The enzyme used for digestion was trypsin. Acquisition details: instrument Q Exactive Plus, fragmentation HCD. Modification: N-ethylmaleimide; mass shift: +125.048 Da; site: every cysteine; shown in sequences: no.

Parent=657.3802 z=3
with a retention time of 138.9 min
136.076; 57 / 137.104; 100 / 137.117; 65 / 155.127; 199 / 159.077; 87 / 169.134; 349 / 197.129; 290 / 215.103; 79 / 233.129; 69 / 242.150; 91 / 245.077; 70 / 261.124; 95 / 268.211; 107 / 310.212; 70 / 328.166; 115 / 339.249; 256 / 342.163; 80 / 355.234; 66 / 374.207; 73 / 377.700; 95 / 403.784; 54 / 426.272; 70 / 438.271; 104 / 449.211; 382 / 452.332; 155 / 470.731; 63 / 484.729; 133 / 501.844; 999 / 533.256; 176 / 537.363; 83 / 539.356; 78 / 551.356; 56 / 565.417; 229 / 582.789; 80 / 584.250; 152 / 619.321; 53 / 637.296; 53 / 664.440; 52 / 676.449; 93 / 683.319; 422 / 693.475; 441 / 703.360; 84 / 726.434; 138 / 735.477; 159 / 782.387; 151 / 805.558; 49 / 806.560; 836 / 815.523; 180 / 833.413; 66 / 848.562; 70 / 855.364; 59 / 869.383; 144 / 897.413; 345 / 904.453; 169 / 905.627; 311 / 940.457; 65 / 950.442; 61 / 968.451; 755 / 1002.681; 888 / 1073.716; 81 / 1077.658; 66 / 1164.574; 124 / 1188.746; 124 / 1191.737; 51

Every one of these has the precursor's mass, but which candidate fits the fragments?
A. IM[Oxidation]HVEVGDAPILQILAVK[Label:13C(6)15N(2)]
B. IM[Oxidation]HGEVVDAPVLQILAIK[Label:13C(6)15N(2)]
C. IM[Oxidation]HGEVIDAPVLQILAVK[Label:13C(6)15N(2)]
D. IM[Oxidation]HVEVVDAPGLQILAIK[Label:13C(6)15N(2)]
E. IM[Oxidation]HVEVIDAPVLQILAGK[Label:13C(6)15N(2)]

The answer is B.

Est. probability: 0.99
Identified fragments: 501.84 y9++; 1002.68 y9; 806.56 y7; 968.45 b9; 693.48 y6; 683.32 b6; 449.21 b8++; 897.41 b8; 905.63 y8; 197.13 b2-CH4SO; 339.25 y3; 565.42 y5; 155.13 y1; 533.26 b10++; 904.45 b9-CH4SO; 452.33 y4; 584.25 b5; 782.39 b7; 484.73 b9++; 1188.75 y11; 1164.57 b11; 268.21 y2; 438.27 PVLQ internal; 261.12 b2; 676.45 y6-NH3; 242.15 LQ internal; 703.36 b13++; 537.36 y10++; 1073.72 y10; 342.16 b6++; 582.79 b11++; 215.10 VD internal; 426.27 QILA internal; 310.21 PVL internal; 233.13 a2; 355.23 LQI internal; 833.41 b8-CH4SO; 940.46 a9; 137.12 y1-H2O; 950.44 b9-H2O; 551.36 PVLQI internal; 403.78 y7++; 619.32 b6-CH4SO; 664.44 PVLQIL internal